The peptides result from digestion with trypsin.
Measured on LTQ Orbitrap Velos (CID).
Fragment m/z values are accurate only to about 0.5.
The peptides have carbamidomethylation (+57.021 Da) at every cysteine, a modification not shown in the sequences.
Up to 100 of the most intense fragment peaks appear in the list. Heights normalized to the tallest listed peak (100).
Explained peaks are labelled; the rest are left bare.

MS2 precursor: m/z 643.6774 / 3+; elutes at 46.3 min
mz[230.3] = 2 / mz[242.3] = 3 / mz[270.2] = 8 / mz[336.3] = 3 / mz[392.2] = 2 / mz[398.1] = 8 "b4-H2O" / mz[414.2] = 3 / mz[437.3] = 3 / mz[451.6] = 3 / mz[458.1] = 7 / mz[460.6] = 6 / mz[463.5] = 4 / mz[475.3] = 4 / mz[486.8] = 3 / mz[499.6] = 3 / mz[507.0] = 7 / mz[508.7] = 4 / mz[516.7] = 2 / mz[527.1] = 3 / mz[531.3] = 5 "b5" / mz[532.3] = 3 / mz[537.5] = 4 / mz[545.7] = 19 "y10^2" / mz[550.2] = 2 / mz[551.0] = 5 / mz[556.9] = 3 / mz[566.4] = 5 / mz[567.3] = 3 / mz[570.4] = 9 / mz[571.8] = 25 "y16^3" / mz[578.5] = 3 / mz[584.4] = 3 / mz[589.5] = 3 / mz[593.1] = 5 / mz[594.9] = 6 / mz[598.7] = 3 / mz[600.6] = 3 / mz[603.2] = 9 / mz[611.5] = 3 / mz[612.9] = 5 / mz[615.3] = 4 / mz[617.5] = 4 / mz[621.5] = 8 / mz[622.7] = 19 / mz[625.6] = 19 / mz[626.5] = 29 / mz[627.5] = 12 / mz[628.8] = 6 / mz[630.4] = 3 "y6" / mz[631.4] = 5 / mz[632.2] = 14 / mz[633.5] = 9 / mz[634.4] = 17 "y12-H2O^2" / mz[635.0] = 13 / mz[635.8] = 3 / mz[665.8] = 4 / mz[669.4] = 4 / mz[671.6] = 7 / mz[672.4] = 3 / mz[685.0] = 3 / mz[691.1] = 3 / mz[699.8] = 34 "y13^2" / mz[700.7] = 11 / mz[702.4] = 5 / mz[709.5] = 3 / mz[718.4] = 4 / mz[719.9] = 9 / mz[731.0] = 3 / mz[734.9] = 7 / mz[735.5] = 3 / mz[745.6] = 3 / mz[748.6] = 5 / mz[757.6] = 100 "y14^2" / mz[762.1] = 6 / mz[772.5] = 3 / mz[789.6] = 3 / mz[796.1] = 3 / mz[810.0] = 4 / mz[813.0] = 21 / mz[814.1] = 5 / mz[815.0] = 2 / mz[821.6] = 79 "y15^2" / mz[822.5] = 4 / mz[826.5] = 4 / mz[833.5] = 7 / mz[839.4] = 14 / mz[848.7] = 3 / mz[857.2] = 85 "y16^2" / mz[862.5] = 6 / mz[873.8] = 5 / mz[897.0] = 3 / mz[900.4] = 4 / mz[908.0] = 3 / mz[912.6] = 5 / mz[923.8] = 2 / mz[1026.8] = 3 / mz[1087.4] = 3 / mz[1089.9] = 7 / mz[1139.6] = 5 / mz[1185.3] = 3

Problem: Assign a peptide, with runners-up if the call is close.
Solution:
#1 DTAQDLPVTDKDGILSLK [near certain, 99%]

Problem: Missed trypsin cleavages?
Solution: Uncut after K11; total 1.

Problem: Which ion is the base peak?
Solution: It is y14^2 at m/z 757.6: the last 14 residues (DLPVTDKDGILSLK), charge 2+.

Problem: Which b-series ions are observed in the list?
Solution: b5.